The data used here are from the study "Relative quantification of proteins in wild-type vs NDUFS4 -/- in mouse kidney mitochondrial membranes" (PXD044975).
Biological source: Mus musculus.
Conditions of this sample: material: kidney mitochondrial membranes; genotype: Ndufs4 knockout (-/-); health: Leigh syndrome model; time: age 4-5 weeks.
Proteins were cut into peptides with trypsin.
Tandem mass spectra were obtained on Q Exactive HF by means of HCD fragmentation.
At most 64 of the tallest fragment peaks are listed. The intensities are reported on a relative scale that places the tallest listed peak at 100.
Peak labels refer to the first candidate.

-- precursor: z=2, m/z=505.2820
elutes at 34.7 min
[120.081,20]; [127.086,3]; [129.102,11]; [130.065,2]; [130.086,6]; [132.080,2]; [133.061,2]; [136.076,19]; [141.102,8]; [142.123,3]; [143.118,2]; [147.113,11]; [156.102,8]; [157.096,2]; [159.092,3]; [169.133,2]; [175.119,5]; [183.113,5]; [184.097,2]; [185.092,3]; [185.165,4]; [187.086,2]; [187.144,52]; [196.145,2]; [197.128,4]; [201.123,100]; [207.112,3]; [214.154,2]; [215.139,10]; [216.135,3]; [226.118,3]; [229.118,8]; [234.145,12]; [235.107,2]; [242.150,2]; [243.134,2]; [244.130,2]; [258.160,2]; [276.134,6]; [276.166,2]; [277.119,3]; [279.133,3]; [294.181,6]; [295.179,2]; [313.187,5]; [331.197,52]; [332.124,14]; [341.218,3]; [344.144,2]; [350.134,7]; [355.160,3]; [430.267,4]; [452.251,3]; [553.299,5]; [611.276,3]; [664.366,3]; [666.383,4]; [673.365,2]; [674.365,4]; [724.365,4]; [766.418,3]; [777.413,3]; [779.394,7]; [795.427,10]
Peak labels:
mz,ion
147.113,y1
294.181,y2
452.251,y4
553.299,y5
666.383,y6
795.427,y7
215.139,b2
129.102,y1-H2O
130.086,y1-NH3
777.413,y7-H2O
197.128,b2-H2O
187.144,a2
120.081,imm F
Proposed sequence: TIEITGTFK
Confidence: very high
Chemical formula: C46H76N10O15 | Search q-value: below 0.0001 | Protein: Long-chain fatty acid transport protein 2 (Slc27a2, O35488) | Residues: 564-572 | Specificity: one end was not made by the enzyme | Residues the ladder does not order: T1-I2, G6-T7